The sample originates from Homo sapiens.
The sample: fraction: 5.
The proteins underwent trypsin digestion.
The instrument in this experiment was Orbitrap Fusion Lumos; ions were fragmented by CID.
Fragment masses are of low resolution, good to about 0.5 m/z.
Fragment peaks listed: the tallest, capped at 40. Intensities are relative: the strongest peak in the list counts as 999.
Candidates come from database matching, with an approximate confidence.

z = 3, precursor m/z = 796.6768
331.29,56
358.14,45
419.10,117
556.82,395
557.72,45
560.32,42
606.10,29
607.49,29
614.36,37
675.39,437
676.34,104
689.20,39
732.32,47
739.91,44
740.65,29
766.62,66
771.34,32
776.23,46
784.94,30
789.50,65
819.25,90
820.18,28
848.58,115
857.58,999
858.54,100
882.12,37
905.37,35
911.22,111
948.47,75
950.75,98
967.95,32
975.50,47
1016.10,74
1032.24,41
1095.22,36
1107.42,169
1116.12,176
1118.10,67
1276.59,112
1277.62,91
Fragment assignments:
m/z 331.29: y2
m/z 419.10: y6(2+)
m/z 556.82: y8(2+)
m/z 614.36: y9(2+)
m/z 857.58: y14(2+)
m/z 950.75: y16(2+)
m/z 1016.10: y17(2+)
m/z 358.14: b1
m/z 560.32: b3
m/z 675.39: b4
m/z 789.50: b6
m/z 975.50: b7
m/z 1276.59: b10
m/z 1107.42: b17(2+)
m/z 948.47: y7-NH3
m/z 848.58: y14-H2O(2+)
m/z 771.34: b6-H2O
m/z 676.34: b4 13C
m/z 1277.62: b10 13C
Best match: (+229.16)-QMADGGWGEDFESC(+57.02)EERR
How sure: 99%
Mods: a TMT 6/10/11-plex tag on the N-terminus and carbamidomethylation on C14
Chemical formula: C95[13C]4H147N28[15N]O36S2
Monoisotopic mass: 2387.0109 Da
Mass error: -1.0 ppm
Intensity explained: 73%
Cleavages seen: 11 of 17
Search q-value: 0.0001
From protein: Lanosterol synthase (LSS, P48449)
Residues: 623-640
Species: Homo sapiens
Residues the ladder does not order: G8-E9, F11-E12, S13-E16